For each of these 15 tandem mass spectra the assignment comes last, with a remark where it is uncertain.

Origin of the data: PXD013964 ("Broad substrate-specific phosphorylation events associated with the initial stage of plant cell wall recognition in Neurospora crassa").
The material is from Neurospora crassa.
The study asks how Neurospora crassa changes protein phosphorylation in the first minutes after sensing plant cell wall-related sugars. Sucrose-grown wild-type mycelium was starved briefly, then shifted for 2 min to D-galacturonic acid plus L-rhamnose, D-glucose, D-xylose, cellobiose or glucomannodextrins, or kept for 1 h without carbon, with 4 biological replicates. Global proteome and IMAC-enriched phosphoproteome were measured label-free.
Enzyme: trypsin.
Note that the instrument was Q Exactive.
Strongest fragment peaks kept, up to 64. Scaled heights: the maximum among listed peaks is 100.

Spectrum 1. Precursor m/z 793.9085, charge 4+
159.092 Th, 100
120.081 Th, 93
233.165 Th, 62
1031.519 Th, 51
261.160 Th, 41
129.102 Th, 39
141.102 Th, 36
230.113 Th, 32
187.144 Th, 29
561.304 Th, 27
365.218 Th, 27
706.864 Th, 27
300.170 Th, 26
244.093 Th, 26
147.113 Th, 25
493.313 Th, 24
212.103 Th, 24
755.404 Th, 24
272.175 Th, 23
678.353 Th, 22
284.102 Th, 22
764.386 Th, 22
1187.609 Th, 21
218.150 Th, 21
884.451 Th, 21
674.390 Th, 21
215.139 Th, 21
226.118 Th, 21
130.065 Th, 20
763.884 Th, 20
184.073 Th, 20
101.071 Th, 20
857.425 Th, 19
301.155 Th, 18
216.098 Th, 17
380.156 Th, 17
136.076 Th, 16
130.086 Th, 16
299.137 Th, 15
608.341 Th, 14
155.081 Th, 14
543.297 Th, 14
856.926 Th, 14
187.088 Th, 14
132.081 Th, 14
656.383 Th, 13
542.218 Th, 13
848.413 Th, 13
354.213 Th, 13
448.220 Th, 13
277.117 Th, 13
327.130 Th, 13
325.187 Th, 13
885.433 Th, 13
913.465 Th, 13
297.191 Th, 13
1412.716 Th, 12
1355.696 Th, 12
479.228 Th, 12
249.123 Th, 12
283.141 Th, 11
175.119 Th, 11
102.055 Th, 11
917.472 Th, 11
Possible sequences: unknown
Precursor neutral mass: 3171.605 Da

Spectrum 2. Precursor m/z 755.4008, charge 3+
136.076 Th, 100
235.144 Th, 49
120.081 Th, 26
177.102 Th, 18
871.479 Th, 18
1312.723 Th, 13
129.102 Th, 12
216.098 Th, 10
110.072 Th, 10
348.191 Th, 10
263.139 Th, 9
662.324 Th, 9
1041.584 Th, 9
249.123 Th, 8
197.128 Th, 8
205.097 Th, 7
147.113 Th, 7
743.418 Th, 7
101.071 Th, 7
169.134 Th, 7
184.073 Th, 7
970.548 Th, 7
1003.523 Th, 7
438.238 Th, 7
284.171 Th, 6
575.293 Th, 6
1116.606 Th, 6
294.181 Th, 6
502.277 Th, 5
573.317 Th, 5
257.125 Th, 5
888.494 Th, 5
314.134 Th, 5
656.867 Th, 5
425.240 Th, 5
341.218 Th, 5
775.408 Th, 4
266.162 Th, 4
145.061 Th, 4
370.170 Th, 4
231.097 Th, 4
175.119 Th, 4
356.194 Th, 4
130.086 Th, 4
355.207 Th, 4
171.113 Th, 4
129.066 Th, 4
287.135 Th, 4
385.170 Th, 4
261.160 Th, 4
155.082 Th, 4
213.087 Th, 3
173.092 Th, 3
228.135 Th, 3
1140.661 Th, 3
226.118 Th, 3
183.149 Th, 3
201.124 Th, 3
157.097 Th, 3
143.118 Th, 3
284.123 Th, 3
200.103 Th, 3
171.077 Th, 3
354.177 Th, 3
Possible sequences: not identified
Precursor neutral mass: 2263.181 Da

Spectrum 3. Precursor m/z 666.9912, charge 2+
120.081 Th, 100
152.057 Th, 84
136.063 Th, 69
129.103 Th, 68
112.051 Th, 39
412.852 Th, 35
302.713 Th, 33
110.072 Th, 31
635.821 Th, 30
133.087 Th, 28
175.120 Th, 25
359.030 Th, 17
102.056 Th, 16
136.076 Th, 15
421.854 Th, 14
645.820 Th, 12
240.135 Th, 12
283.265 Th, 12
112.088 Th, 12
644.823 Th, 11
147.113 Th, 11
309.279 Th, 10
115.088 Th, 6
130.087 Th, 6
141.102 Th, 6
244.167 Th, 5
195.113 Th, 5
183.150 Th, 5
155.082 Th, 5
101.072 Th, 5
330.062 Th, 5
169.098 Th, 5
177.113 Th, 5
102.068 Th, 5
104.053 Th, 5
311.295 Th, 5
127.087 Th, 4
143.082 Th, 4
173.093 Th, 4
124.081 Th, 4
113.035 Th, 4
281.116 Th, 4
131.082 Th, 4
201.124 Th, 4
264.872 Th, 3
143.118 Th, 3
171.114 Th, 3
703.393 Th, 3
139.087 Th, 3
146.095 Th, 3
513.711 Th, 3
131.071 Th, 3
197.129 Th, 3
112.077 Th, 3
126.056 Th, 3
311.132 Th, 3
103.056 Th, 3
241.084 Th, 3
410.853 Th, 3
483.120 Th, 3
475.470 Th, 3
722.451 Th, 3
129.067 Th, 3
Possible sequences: not identified
Precursor neutral mass: 1331.968 Da

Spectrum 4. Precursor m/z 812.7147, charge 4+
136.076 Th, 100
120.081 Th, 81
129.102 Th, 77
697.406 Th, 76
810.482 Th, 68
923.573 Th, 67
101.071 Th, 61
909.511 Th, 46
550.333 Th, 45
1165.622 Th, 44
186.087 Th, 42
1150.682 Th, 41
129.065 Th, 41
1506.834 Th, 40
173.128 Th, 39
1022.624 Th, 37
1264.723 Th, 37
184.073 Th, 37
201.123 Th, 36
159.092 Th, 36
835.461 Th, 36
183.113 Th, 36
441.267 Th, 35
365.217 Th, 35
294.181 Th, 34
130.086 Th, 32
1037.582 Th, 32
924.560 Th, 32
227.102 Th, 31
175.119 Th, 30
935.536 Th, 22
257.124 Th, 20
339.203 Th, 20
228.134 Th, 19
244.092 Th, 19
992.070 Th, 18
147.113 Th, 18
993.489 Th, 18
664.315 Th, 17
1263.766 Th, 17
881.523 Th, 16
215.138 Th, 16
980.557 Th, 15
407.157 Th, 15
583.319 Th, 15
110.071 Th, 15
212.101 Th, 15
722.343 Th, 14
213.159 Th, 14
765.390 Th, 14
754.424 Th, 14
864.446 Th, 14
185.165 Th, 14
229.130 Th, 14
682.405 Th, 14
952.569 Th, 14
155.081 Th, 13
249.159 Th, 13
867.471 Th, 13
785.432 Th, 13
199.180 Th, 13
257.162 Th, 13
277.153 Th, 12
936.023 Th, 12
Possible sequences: none found
Precursor neutral mass: 3246.830 Da

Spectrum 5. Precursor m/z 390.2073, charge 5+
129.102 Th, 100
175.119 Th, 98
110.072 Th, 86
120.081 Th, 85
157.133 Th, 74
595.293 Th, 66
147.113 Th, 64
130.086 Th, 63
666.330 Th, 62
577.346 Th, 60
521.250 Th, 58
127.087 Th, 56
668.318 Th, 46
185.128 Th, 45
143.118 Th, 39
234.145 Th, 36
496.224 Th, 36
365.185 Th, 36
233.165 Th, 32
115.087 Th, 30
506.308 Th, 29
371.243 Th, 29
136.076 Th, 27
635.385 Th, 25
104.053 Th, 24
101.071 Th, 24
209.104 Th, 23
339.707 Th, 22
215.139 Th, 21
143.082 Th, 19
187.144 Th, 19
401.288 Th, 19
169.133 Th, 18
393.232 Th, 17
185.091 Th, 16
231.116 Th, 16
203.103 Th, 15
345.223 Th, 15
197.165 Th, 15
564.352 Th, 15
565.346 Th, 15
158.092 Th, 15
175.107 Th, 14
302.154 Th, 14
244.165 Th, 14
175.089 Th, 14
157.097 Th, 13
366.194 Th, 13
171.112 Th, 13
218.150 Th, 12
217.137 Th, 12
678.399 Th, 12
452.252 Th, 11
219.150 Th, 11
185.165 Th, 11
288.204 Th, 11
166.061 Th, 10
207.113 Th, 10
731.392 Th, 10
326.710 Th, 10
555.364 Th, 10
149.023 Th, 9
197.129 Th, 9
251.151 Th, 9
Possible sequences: unknown
Precursor neutral mass: 1946.000 Da

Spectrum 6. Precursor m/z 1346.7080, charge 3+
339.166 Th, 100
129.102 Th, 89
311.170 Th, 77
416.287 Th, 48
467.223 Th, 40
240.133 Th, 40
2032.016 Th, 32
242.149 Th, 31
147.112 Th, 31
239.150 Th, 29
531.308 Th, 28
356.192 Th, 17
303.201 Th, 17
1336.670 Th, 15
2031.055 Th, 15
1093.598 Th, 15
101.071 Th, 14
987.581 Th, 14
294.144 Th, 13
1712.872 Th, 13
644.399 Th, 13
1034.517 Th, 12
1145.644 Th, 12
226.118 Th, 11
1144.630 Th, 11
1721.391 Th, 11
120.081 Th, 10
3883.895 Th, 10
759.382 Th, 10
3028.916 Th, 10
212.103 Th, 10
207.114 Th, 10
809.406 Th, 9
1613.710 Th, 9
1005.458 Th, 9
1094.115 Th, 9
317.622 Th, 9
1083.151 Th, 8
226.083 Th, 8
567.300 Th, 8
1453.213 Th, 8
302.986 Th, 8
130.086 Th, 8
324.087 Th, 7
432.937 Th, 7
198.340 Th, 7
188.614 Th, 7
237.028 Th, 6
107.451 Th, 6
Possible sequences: unidentified
Precursor neutral mass: 4037.102 Da

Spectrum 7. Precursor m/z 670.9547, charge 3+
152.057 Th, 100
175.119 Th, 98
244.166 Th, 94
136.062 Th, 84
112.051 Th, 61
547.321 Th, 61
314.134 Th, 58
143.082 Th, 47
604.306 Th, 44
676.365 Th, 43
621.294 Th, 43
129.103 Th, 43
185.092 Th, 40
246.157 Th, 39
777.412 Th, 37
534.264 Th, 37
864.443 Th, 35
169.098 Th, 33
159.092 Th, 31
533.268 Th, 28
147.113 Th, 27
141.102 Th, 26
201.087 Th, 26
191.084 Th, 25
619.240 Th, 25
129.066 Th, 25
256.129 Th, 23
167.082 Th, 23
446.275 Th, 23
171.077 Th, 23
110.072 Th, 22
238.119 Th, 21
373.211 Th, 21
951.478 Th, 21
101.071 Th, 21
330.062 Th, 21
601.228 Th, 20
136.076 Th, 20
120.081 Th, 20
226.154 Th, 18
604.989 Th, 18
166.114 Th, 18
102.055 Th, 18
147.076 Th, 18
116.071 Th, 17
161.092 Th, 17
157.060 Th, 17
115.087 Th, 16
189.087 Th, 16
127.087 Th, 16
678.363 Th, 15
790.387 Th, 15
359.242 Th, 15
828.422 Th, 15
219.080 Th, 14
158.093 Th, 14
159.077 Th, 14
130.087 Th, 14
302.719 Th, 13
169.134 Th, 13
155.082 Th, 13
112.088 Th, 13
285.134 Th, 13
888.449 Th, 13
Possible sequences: not identified
Precursor neutral mass: 2009.842 Da

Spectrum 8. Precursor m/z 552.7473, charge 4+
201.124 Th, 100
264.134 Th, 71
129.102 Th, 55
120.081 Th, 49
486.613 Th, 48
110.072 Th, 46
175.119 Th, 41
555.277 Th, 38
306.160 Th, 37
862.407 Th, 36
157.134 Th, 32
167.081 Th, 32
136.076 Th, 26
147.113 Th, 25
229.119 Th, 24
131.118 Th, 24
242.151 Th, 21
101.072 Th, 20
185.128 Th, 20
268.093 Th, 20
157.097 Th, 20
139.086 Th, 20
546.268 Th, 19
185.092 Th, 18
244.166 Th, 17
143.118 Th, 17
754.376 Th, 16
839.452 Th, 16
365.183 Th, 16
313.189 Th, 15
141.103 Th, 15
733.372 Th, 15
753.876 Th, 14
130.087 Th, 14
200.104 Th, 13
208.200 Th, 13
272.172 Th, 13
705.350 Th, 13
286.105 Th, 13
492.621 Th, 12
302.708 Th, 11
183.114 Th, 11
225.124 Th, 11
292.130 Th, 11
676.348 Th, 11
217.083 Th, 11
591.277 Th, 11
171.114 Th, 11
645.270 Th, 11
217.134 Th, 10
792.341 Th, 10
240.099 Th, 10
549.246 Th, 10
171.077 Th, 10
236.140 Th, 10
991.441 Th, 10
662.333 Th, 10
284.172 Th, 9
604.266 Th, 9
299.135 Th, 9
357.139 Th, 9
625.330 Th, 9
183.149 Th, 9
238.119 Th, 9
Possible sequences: no reliable match
Precursor neutral mass: 2206.960 Da

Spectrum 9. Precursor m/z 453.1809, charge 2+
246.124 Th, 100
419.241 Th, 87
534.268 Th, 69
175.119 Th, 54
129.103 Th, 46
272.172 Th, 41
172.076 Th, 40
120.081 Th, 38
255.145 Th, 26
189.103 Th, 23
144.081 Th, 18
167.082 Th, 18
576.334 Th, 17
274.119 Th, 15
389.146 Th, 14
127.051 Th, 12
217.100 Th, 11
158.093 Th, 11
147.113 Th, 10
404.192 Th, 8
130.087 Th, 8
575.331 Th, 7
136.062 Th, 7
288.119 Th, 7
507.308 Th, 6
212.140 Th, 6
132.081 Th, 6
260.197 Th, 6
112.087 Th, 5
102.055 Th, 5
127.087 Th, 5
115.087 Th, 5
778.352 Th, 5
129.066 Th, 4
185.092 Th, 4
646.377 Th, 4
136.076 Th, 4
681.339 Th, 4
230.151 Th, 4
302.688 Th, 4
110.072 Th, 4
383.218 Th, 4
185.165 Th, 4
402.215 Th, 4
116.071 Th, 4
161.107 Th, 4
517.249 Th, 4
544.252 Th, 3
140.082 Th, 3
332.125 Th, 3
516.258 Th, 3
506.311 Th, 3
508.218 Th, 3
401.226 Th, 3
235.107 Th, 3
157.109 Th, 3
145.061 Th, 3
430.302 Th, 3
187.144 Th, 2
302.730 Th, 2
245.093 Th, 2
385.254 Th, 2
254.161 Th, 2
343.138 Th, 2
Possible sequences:
1) GS[Phospho]FDFPR (confidence 0.95)
Calculated mass: 904.3480 Da; Organism: Neurospora crassa; Precursor neutral mass: 904.347 Da
Fragment ions: 175.12 [y1]; 272.17 [y2]; 419.24 [y3]; 534.27 [y4]; 681.34 [y5]; 157.11 [y1-18]; 158.09 [y1-17]; 254.16 [y2-18]; 255.15 [y2-17]; 402.22 [y3-17]; 516.26 [y4-18]; 127.05 [b2-98]; 274.12 [b3-98]; 389.15 [b4-98]; 404.19 [precursor-98^2]; 112.09 [imm(R-17)]; 120.08 [imm(F)]

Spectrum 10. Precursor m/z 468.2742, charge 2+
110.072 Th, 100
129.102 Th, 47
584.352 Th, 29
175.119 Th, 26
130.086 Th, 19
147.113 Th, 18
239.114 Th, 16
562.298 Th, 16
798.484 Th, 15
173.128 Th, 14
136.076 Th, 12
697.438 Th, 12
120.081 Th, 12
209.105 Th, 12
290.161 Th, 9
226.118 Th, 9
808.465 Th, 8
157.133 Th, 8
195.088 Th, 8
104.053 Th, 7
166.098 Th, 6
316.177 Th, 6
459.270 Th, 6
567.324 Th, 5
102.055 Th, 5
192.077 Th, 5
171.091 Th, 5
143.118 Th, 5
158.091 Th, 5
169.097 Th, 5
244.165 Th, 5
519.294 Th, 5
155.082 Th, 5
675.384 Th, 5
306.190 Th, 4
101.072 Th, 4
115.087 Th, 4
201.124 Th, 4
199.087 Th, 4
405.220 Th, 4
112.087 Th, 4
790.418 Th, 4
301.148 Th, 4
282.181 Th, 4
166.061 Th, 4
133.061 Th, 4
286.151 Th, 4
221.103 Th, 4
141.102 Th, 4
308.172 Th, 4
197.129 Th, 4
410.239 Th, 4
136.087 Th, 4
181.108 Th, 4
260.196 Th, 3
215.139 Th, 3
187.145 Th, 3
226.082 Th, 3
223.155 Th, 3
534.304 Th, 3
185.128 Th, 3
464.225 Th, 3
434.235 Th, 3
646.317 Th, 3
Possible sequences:
1) HTIPALQR (confidence 0.75)
2) other (confidence 0.25)
Precursor neutral mass: 934.534 Da
Fragment ions: 175.12 [y1]; 584.35 [y5]; 697.44 [y6]; 798.48 [y7]; 239.11 [b2]; 158.09 [y1-17]; 286.15 [y2-17]; 567.32 [y5-17]; 221.10 [b2-18]; 459.27 [precursor-18^2]; 282.18 [internal-IPA]; 410.24 [internal-PALQ]; 101.07 [imm(Q)]; 110.07 [imm(H)]; 112.09 [imm(R-17)]

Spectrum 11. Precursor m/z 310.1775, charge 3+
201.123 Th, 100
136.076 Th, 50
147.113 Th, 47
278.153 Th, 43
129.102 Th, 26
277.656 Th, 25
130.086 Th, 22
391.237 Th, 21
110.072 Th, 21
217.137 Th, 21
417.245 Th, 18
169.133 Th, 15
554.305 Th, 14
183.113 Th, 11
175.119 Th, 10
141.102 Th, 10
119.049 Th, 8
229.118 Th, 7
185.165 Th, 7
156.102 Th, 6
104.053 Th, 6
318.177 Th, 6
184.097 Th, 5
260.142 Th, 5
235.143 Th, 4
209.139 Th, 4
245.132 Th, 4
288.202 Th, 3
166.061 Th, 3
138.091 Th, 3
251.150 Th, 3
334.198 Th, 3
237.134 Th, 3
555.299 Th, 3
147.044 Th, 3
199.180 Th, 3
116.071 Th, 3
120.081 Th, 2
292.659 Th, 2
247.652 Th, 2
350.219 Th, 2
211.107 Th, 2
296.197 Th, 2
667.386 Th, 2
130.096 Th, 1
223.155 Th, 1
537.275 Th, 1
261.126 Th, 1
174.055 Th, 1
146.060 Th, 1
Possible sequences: no confident match
Precursor neutral mass: 927.511 Da

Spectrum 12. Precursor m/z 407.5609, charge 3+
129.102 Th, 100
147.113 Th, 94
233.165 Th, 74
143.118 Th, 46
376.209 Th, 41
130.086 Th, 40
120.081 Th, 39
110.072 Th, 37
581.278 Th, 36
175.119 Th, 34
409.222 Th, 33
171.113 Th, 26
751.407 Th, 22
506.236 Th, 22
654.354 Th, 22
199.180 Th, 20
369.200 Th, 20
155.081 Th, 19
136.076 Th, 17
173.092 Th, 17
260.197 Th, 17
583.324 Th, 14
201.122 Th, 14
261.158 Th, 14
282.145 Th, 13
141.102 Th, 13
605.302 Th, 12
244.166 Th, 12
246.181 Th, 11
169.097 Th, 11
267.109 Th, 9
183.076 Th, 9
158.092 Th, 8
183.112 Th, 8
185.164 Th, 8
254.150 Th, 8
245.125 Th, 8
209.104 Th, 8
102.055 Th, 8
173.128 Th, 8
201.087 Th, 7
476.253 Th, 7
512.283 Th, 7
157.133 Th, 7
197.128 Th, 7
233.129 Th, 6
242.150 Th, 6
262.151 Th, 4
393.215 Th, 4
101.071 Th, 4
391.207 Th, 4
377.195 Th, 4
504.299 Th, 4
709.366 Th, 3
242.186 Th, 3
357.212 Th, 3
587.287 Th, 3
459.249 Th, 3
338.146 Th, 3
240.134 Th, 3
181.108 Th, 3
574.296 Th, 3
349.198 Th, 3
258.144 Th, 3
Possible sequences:
1) EAVAVPAAHEVK (confidence 0.95)
Calculated mass: 1219.6561 Da; Organism: Neurospora crassa; Precursor neutral mass: 1219.661 Da
Fragment ions: 147.11 [y1]; 246.18 [y2]; 512.28 [y4]; 583.32 [y5]; 654.35 [y6]; 751.41 [y7]; 376.21 [y7^2]; 201.09 [b2]; 129.10 [y1-18]; 130.09 [y1-17]; 357.21 [y3-18]; 183.08 [b2-18]; 282.15 [b3-18]; 102.06 [a1]; 173.09 [a2]; 240.13 [internal-PAA]; 242.15 [internal-AVA]; 338.15 [internal-AHE]; 377.20 [internal-PAAH]; 506.24 [internal-PAAHE]; 605.30 [internal-PAAHEV]; 110.07 [imm(H)]

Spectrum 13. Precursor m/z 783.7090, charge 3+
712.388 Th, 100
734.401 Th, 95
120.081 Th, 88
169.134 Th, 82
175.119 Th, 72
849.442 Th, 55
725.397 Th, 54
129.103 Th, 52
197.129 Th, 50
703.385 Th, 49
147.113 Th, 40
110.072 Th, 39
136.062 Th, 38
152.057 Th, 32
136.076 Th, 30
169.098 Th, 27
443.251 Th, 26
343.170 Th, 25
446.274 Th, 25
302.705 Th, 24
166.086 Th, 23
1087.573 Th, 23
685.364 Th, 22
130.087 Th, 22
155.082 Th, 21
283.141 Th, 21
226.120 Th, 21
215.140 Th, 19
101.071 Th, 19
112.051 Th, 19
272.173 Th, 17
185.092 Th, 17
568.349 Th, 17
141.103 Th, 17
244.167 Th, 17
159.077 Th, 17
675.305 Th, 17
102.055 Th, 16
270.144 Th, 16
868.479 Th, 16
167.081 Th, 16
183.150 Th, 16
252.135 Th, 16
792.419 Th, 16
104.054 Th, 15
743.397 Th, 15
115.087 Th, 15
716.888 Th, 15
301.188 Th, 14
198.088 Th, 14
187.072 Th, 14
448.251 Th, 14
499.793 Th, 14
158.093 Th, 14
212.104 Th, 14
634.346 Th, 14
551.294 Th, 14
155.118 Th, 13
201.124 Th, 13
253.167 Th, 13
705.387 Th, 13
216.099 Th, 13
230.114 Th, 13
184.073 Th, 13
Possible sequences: unknown
Precursor neutral mass: 2348.105 Da

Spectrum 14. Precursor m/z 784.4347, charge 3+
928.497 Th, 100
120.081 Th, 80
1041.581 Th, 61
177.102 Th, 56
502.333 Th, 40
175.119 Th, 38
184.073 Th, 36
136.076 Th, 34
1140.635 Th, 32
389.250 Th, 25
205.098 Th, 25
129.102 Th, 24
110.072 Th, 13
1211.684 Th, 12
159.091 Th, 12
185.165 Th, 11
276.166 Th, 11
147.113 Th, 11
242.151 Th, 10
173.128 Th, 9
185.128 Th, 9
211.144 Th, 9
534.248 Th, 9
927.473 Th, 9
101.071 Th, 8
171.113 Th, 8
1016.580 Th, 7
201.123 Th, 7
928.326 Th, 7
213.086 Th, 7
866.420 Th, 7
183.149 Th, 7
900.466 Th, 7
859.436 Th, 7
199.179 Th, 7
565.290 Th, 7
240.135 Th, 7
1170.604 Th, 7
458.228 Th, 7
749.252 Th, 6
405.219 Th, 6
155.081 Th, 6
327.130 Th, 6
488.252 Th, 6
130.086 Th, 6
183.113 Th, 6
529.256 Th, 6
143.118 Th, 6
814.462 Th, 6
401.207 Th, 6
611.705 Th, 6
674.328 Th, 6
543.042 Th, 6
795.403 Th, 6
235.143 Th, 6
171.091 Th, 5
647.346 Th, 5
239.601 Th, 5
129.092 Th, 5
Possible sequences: unidentified
Precursor neutral mass: 2350.282 Da

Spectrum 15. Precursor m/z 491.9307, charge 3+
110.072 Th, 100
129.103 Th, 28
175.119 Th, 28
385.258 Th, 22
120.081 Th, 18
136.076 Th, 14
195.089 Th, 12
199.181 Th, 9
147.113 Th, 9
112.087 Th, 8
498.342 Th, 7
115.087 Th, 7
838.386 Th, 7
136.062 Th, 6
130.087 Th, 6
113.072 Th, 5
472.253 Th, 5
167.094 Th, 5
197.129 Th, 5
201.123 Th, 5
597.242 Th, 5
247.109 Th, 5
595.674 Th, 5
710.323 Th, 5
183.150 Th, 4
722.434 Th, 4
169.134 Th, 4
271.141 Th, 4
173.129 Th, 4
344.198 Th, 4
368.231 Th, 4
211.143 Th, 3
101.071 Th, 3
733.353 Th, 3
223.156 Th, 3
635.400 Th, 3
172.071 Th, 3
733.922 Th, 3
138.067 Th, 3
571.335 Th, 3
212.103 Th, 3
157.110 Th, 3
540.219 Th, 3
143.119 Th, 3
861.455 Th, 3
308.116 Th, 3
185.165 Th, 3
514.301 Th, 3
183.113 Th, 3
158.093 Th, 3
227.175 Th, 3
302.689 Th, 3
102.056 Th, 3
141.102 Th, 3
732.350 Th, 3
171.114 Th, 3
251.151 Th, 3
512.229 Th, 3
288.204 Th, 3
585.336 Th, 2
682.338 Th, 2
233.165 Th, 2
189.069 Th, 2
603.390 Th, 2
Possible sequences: unknown
Precursor neutral mass: 1472.770 Da